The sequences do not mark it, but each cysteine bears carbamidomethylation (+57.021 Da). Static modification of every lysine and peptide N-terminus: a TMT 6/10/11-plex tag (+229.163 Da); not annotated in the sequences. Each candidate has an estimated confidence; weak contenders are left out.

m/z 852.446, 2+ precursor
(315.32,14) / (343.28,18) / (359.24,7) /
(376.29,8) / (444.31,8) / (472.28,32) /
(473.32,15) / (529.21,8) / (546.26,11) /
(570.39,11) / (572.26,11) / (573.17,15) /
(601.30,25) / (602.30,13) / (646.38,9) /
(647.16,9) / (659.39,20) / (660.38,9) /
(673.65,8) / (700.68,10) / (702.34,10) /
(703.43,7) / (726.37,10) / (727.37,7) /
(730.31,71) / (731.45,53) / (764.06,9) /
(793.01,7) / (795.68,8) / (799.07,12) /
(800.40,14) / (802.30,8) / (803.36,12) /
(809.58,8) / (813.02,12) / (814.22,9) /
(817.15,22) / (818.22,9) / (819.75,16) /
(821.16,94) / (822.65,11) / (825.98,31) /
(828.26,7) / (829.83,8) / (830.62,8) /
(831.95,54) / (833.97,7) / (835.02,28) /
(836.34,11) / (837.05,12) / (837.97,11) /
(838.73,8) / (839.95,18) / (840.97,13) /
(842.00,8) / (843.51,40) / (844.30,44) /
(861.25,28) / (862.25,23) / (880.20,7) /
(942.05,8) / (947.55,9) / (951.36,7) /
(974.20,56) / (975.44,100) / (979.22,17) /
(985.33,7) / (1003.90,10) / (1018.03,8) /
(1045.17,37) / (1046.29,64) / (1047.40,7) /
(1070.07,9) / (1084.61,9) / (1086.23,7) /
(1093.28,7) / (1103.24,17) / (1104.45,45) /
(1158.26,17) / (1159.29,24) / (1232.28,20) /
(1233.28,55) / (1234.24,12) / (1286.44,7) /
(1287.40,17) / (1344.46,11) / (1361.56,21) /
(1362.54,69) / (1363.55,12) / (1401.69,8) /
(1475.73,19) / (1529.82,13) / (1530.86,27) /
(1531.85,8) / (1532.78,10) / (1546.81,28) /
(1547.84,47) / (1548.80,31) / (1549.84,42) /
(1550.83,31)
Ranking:
* IEEEMLALQNER - very strong
Elemental formula: C69[13C]4H123N18[15N]O25S
Protein match: Serine/threonine-protein kinase TAO1 (TAOK1, Q7L7X3)
Position in protein: 849-860
Protein's organism: Homo sapiens
Neutral mass: 1702.877 Da
Order not shown by the fragments: E4-M5, L6-A7, N10-E11
What each peak is:
730.31,y6 or b4
974.20,y8 or b6
472.28,b2
861.25,b5
601.30,b3
1361.56,y11
1232.28,y10
659.39,y5
343.28,b1
1103.24,y9
573.17,a3
315.32,a1
1529.82,b11
1344.46,y11-NH3
546.26,y4
702.34,a4
660.38,y5 iso1
444.31,a2
529.21,y4-NH3
1286.44,b9

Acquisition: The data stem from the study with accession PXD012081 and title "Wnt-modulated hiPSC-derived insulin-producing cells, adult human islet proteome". Derived from Homo sapiens. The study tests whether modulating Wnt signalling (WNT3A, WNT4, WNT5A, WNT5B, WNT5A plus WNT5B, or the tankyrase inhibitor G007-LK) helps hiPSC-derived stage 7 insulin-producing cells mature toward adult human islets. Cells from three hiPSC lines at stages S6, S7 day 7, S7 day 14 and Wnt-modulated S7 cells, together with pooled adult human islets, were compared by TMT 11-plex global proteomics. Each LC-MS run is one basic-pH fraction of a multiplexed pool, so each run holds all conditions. The sample: run type: fraction series; material: hiPSC-derived pancreatic endocrine cells and adult pancreatic islets (mixed in TMT pool); extract: basic pH reversed-phase peptide fraction. Proteolytic enzyme: trypsin. The mass spectrometer used was Orbitrap Fusion, with CID as the fragmentation method. Low-resolution MS/MS; allow 0.5 m/z on fragment masses.